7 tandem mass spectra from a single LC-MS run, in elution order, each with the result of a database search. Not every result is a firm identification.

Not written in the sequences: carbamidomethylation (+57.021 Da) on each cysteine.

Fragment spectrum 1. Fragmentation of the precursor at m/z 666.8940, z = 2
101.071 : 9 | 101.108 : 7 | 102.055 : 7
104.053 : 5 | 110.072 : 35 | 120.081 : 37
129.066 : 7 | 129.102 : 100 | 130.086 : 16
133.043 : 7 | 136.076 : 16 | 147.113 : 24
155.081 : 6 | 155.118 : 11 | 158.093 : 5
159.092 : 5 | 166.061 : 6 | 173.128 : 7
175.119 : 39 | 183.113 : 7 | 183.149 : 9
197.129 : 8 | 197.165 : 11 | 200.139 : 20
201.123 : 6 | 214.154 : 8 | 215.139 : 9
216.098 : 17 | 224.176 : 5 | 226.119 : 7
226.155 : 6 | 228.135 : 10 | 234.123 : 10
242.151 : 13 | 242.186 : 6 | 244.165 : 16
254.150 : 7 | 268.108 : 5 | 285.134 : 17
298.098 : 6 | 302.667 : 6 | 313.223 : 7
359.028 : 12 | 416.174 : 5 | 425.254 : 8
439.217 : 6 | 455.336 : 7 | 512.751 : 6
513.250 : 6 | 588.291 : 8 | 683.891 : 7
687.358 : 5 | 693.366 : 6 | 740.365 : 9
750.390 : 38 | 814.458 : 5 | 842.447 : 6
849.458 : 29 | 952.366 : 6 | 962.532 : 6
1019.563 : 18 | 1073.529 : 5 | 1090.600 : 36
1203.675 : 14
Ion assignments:
175.12: y1
693.37: y6
750.39: y7
849.46: y8
1019.56: y10
1090.60: y11
1203.68: y12
242.19: b2
313.22: b3
158.09: y1-NH3
224.18: b2-H2O
101.11: a1
242.15: internal-LAG
101.07: immonium Q
136.08: immonium Y
Possible peptides:
1) KLAGLVGGYAVQR via the M+1 peak (prob. 99%)
Cleavages seen: 7 of 12 | Order taken from the database: G4-L5, G8-Q12

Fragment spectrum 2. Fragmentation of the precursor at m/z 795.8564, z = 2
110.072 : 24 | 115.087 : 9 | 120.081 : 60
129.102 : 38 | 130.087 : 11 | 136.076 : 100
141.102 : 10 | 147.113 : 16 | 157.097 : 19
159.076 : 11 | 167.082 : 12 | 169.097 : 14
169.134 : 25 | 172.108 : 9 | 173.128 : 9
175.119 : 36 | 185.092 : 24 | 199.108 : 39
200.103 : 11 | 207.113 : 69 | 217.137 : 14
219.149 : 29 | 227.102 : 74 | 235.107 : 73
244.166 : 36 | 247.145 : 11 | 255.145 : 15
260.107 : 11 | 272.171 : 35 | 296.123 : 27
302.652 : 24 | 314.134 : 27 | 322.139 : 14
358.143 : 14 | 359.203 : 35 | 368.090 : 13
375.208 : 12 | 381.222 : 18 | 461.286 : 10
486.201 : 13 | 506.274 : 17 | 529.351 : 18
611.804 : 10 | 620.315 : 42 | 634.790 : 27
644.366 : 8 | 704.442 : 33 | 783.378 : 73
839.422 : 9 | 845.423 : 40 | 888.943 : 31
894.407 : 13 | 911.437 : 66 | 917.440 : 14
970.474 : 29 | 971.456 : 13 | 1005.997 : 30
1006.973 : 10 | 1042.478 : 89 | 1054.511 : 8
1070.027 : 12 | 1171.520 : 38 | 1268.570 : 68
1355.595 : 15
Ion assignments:
175.12: y1
272.17: y2
359.20: y3
506.27: y4
620.32: y5
783.38: y6
911.44: y7
1042.48: y8
1171.52: y9
1268.57: y10
634.79: y10 2+
1355.60: y11
235.11: b2
322.14: b3
255.15: y2-NH3
894.41: y7-NH3
207.11: a2
157.10: internal-SP-CO
159.08: internal-AS
167.08: internal-SP-H2O
185.09: internal-SP
199.11: internal-PE-CO
227.10: internal-PE
260.11: internal-MQ
296.12: internal-SPE-H2O
314.13: internal-SPE
358.14: internal-PEM
486.20: internal-PEMQ
120.08: immonium F
136.08: immonium Y
Possible peptides:
1) YASPEMQYNFSPR via the M+1 peak (prob. 99%)
Cleavages seen: 11 of 12 | Order taken from the database: Y1-A2

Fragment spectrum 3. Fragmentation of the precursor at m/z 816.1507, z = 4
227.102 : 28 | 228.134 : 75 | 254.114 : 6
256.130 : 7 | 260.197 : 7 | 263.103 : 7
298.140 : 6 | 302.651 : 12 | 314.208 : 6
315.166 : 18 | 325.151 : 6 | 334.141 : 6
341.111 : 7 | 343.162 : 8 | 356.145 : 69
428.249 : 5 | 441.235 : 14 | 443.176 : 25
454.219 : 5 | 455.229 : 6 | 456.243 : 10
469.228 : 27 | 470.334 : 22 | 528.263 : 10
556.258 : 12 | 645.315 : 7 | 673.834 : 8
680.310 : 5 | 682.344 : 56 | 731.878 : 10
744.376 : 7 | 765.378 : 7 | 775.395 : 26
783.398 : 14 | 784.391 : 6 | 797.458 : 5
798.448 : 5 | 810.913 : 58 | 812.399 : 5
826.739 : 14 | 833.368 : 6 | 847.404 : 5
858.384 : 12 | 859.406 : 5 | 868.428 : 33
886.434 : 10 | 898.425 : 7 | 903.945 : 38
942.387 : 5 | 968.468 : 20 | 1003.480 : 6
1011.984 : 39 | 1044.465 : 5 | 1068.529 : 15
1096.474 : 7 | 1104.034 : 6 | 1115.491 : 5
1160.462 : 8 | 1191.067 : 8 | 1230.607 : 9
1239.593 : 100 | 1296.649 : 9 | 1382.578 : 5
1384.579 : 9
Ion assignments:
886.43: y8
682.34: y12 2+
455.23: y12 3+
731.88: y13 2+
775.40: y14 2+
810.91: y15 2+
868.43: y16 2+
903.95: y17 2+
968.47: y18 2+
1011.98: y19 2+
1068.53: y20 2+
1104.03: y21 2+
765.38: y22 3+
1191.07: y23 2+
1239.59: y24 2+
826.74: y24 3+
228.13: b2
315.17: b3
783.40: b7
673.83: y12-NH3 2+
1003.48: y19-NH3 2+
1230.61: y24-H2O 2+
298.14: b3-NH3
227.10: internal-PE
343.16: internal-PSSA
356.15: internal-PEE
443.18: internal-SPEE
456.24: internal-PSSAL
469.23: internal-PEEI
Possible peptides:
1) NLSPEEIPSSALSEADASVPSHRPGNSLNER via the M+1 peak (prob. 99%)
Cleavages seen: 16 of 30 | Order taken from the database: N1-L2, P4-I7, P20-R23, P24-R31

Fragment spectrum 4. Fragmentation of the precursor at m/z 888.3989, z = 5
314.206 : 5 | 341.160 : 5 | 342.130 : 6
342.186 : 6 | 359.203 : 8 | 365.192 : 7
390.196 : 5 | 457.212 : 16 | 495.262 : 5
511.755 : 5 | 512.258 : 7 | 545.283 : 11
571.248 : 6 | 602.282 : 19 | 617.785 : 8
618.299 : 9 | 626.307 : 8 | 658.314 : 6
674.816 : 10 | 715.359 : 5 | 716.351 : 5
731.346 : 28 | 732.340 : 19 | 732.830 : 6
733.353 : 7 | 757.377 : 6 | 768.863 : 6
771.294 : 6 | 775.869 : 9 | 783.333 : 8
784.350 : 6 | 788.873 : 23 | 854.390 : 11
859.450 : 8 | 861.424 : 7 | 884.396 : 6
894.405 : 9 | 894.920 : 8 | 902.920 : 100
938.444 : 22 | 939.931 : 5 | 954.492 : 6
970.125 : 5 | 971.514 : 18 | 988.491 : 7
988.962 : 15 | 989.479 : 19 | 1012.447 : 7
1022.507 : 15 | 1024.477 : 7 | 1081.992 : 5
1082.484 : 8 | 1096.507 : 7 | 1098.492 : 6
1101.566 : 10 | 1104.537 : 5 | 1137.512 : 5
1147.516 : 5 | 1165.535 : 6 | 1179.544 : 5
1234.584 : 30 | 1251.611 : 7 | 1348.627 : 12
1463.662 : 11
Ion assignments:
359.20: y3
545.28: y4
731.35: y6
859.45: y7
1022.51: y8
511.76: y8 2+
1234.58: y10
1348.63: y11
674.82: y11 2+
1463.66: y12
788.87: y13 2+
854.39: y14 2+
902.92: y15 2+
602.28: y15 3+
938.44: y16 2+
988.96: y17 2+
1081.99: y18 2+
314.21: b3
715.36: b7
971.51: b9
894.41: y15-NH3 2+
626.31: b6-H2O
954.49: b9-NH3
884.40: precursor-H2O 5+
342.13: internal-PED
342.19: internal-PMI
457.21: internal-PMID
512.26: y8 2+ 13C
Possible peptides:
1) TIVDTNAKQPEDWN(deam)EETDGEWTAPMIDNPDYKGEWSPR via the M+2 peak (prob. 65%)
2) TIVDTNAKQPEDWNEETDGEWTAPMIDNPDYKGEWSPR via the M+3 peak (prob. 20%)

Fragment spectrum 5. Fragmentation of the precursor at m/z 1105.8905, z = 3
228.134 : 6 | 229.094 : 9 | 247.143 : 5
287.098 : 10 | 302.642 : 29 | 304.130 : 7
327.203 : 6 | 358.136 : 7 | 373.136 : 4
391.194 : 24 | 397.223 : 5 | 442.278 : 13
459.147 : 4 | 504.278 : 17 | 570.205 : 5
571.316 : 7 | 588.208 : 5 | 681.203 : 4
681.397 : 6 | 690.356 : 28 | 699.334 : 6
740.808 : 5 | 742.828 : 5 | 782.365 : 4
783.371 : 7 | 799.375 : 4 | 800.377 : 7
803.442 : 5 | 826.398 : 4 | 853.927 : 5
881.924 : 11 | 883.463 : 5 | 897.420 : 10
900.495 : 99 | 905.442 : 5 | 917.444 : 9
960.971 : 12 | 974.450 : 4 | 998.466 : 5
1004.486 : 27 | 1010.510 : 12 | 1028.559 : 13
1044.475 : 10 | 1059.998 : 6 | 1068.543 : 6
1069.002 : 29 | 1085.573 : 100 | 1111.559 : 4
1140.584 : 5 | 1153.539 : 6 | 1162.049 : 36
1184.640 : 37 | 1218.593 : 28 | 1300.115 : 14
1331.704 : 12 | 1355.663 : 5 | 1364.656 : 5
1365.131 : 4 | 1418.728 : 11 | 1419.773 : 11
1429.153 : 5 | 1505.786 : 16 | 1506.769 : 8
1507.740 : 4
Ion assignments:
391.19: y3
504.28: y4
690.36: y5
803.44: y6
900.50: y7
1028.56: y8
1085.57: y9
1184.64: y10
1331.70: y11
1418.73: y12
1505.79: y13
327.20: b3
699.33: b7
800.38: b8
897.42: b9
1010.51: b10
905.44: b17 2+
883.46: y7-NH3
1068.54: y9-NH3
782.37: b8-H2O
783.37: b15-NH3 2+
228.13: internal-NL
247.14: internal-FV
287.10: internal-NGD
358.14: internal-NGDA
373.14: internal-GDAE
397.22: internal-PIW
Possible peptides:
1) IVNGDAETPLKVDDDNLSSFVGQPIWITDR via the M+1 peak (prob. 98%)
Cleavages seen: 16 of 29 | Order taken from the database: I1-N3, G4-E7, K11-L17, T28-R30

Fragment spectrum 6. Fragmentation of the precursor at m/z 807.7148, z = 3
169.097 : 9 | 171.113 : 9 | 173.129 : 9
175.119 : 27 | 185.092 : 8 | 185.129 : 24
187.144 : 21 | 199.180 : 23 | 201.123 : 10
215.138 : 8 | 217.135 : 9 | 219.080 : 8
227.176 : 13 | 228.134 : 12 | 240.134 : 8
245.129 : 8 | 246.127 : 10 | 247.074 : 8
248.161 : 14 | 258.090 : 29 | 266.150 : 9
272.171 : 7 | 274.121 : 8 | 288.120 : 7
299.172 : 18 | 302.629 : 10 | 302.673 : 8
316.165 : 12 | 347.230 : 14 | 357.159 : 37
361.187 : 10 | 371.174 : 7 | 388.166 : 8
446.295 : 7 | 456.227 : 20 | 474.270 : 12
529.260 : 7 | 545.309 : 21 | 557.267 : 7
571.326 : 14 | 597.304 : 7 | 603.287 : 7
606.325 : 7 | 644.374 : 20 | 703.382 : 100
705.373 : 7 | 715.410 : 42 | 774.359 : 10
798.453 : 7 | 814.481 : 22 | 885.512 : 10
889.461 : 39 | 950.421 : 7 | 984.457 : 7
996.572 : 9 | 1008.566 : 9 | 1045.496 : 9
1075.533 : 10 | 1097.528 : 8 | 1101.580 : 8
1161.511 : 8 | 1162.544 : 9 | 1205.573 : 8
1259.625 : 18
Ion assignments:
248.16: y2
347.23: y3
446.30: y4
606.33: y5
703.38: y6
889.46: y7
1075.53: y8
1259.63: y10
185.13: b2
299.17: b3
774.36: b7
1161.51: b10
215.14: y4-NH3 2+
597.30: b6-NH3
984.46: b9-NH3
316.17: internal-PFA
357.16: internal-PCV
371.17: internal-PSW
388.17: internal-CLN
456.23: internal-PCVV
Possible peptides:
1) LANPFACLNCPSWWPCVVTK via the M+1 peak (prob. 95%)
2) LANPFACLN(deam)CPSWWPCVVTK (prob. 5%)
Cleavages seen: 11 of 19 | Order taken from the database: L1-A2, P4-C7, L8-C10, P11-S12, T19-K20

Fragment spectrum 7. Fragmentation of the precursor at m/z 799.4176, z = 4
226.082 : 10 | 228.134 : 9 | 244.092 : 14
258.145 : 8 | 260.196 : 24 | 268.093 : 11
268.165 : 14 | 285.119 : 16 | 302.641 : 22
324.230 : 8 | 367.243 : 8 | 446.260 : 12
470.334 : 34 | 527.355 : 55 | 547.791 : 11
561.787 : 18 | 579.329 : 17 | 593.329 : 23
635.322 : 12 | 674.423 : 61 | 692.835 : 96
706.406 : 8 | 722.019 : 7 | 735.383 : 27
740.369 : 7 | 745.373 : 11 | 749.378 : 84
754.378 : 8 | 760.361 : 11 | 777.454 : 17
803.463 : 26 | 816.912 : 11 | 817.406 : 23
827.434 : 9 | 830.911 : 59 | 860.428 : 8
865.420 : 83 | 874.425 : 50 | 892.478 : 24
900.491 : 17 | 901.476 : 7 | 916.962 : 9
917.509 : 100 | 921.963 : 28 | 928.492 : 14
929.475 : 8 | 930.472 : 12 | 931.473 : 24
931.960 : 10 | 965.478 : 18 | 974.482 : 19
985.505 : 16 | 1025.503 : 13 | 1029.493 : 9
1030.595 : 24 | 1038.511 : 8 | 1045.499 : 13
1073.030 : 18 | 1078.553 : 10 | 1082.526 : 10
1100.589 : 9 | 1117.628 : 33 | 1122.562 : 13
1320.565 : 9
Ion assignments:
260.20: y2
470.33: y4
527.36: y5
674.42: y6
803.46: y7
917.51: y8
1030.60: y9
1117.63: y10
367.24: b3
579.33: b5
827.43: b7
928.49: b8
985.51: b9
1122.56: b10
561.79: b10 2+
635.32: b11 2+
692.84: b12 2+
749.38: b13 2+
830.91: b14 2+
874.43: b15 2+
974.48: b17 2+
1038.51: b18 2+
1100.59: y10-NH3
740.37: b13-H2O 2+
865.42: b15-H2O 2+
921.96: b16-H2O 2+
965.48: b17-H2O 2+
1073.03: b19-H2O 2+
900.49: a8
226.08: internal-NE-H2O
228.13: internal-IN
244.09: internal-NE
268.17: internal-GPL
324.23: internal-PLL
Possible peptides:
1) LPRPDTFTGHFDLYSLSQSINEFGPLLK via the M+2 peak (prob. 99%)
Cleavages seen: 20 of 27 | Order taken from the database: L1-R3, P4-D5, T6-F7, L16-S17, P25-L26, L27-K28

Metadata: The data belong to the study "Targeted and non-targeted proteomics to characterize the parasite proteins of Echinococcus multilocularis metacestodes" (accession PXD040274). Sample: Echinococcus multilocularis. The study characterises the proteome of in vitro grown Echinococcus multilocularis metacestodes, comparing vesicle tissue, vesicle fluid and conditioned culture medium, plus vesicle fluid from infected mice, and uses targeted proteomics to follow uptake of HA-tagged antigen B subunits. Sample details: material: metacestode vesicle tissue; method: nanoLC C18, Q Exactive, data-dependent label-free. The peptides come from proteins digested with trypsin. Fragmentation technique: HCD.